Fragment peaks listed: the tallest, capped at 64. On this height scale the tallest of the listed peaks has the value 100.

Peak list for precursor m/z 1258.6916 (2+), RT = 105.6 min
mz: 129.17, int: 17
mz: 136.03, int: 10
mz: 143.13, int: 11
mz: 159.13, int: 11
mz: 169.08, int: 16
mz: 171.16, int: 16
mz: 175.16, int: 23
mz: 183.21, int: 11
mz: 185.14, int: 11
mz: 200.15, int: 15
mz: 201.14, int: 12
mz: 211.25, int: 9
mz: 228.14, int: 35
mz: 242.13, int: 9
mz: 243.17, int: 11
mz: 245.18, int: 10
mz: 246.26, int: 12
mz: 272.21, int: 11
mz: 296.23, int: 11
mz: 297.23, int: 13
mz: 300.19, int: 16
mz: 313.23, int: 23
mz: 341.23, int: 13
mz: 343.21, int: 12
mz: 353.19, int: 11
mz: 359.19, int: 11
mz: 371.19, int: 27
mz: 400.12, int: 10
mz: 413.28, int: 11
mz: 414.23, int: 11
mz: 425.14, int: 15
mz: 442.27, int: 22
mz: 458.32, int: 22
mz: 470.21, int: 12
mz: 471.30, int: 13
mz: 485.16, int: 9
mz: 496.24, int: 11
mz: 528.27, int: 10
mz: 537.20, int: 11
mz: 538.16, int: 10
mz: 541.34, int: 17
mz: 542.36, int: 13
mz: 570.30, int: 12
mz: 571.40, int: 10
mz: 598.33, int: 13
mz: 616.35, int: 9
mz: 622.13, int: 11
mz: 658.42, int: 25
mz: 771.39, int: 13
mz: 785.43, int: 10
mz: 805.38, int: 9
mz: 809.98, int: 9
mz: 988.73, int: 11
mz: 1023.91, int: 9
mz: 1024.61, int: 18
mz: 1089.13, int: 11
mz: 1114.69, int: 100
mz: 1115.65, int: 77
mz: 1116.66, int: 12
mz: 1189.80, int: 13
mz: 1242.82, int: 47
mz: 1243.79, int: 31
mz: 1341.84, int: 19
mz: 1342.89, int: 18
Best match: VAGLEAGADDYLVKPFVLAELVAR (99%)
Elemental formula: C116H186N28O34
Explained intensity: 56%
Backbone bonds with an ion: 14 of 23
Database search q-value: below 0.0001
Species: Mycolicibacterium smegmatis
Annotation:
mz: 129.17, int: 17 = ?
mz: 136.03, int: 10 = imm. Y
mz: 143.13, int: 11 = a2
mz: 159.13, int: 11 = ?
mz: 169.08, int: 16 = ?
mz: 171.16, int: 16 = b2
mz: 175.16, int: 23 = y1
mz: 183.21, int: 11 = ?
mz: 185.14, int: 11 = ?
mz: 200.15, int: 15 = a3
mz: 201.14, int: 12 = ?
mz: 211.25, int: 9 = ?
mz: 228.14, int: 35 = b3
mz: 242.13, int: 9 = ?
mz: 243.17, int: 11 = ?
mz: 245.18, int: 10 = ?
mz: 246.26, int: 12 = y2
mz: 272.21, int: 11 = ?
mz: 296.23, int: 11 = ?
mz: 297.23, int: 13 = ?
mz: 300.19, int: 16 = ?
mz: 313.23, int: 23 = a4
mz: 341.23, int: 13 = b4
mz: 343.21, int: 12 = ?
mz: 353.19, int: 11 = ?
mz: 359.19, int: 11 = ?
mz: 371.19, int: 27 = ?
mz: 400.12, int: 10 = ?
mz: 413.28, int: 11 = ?
mz: 414.23, int: 11 = ?
mz: 425.14, int: 15 = ?
mz: 442.27, int: 22 = a5
mz: 458.32, int: 22 = y4
mz: 470.21, int: 12 = b5
mz: 471.30, int: 13 = ?
mz: 485.16, int: 9 = ?
mz: 496.24, int: 11 = ?
mz: 528.27, int: 10 = ?
mz: 537.20, int: 11 = ?
mz: 538.16, int: 10 = ?
mz: 541.34, int: 17 = b6
mz: 542.36, int: 13 = ?
mz: 570.30, int: 12 = a7 or y5-NH3
mz: 571.40, int: 10 = ?
mz: 598.33, int: 13 = b7
mz: 616.35, int: 9 = ?
mz: 622.13, int: 11 = ?
mz: 658.42, int: 25 = y6
mz: 771.39, int: 13 = y7
mz: 785.43, int: 10 = ?
mz: 805.38, int: 9 = ?
mz: 809.98, int: 9 = ?
mz: 988.73, int: 11 = y18++
mz: 1023.91, int: 9 = ?
mz: 1024.61, int: 18 = ?
mz: 1089.13, int: 11 = ?
mz: 1114.69, int: 100 = y10
mz: 1115.65, int: 77 = y10 13C
mz: 1116.66, int: 12 = ?
mz: 1189.80, int: 13 = ?
mz: 1242.82, int: 47 = y11
mz: 1243.79, int: 31 = y11 13C
mz: 1341.84, int: 19 = y12
mz: 1342.89, int: 18 = y12 13C

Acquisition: Sample organism: Mycolicibacterium smegmatis. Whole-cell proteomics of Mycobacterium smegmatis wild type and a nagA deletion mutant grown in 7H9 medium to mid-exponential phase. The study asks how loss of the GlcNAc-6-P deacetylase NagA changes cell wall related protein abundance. Proteolytic enzyme: trypsin. These spectra were measured on Orbitrap Fusion. The fragment scans are low resolution (about ±0.5 m/z).